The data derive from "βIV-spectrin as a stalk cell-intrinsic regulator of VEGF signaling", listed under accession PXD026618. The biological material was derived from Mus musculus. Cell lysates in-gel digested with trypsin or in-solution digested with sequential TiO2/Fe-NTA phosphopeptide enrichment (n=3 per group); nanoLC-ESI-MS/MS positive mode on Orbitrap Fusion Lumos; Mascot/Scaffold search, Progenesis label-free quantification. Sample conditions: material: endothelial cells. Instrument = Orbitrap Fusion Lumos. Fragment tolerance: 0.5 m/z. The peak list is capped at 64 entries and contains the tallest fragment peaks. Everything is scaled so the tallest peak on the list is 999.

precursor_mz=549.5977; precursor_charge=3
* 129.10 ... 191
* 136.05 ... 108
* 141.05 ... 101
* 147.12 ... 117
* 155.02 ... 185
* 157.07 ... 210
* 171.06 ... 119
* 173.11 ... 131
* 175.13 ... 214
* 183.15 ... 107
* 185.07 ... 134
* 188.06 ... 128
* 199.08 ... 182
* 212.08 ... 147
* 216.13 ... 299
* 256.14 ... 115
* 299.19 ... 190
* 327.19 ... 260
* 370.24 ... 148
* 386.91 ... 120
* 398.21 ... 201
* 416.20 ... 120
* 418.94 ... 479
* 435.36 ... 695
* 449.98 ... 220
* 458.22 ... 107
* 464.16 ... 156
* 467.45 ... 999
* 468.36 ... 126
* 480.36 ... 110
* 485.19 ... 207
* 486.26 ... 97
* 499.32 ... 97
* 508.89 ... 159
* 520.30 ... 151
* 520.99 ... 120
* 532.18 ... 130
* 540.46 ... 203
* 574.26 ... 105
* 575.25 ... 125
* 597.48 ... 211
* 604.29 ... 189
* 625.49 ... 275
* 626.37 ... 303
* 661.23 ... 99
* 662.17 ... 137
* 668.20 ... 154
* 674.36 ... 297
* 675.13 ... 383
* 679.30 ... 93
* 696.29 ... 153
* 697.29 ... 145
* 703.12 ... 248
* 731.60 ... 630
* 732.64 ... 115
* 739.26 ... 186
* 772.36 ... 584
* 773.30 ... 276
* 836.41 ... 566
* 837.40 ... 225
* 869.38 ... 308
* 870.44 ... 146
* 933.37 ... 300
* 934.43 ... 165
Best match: unassigned